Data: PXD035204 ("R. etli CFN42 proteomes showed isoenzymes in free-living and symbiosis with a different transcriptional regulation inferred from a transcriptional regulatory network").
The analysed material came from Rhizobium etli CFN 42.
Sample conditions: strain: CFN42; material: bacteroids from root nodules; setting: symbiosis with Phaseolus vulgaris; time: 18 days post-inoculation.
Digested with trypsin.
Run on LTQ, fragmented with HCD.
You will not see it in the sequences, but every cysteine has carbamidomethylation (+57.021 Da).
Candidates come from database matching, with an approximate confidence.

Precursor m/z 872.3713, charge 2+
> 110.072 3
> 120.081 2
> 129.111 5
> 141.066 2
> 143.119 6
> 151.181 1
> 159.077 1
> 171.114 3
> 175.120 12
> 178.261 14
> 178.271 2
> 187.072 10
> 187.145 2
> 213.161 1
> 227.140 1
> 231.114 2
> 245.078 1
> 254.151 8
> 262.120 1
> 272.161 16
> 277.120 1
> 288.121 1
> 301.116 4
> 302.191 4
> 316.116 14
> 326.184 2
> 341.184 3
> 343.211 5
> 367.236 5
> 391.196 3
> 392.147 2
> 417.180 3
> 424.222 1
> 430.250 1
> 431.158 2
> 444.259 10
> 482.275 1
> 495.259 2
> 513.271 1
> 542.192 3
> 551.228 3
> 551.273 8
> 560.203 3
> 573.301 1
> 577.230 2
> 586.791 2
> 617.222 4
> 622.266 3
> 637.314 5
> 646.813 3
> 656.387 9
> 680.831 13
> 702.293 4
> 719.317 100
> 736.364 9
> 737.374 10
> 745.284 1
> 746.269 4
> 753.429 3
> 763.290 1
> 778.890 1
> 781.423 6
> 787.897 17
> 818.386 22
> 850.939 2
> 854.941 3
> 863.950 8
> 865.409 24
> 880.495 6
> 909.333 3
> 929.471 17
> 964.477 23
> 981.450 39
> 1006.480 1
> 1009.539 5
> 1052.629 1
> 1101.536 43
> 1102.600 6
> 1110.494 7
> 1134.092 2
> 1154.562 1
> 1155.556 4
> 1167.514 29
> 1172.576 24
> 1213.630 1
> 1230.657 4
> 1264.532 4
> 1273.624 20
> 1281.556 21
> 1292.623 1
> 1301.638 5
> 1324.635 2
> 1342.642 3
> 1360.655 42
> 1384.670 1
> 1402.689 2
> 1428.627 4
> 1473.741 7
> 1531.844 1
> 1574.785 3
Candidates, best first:
* ADEFNGEYVPACSER (very high)
Mods: only the fixed ones | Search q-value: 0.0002 | Precursor neutral mass: 1742.728 Da
Identified fragments: F immonium (120.081) | a2 (159.077) | y1 (175.120) | b2 (187.072) | a3 (288.121) | internal NGE (301.116) | b3 (316.116) | y3 (391.196) | internal DEF (392.147) | y4 (551.228) | b5-NH3 (560.203) | b5 (577.230) | b6-NH3 (617.222) | y5 (622.266) | y6-NH3 (702.293) | y6 (719.317) | b7-H2O (745.284) | b7-NH3 (746.269) | b7 (763.290) | y7 (818.386) | b8-NH3 (909.333) | y8 (981.450) | y9 (1110.494) | y10 (1167.514) | y11-NH3 (1264.532) | y11 (1281.556) | y12 (1428.627)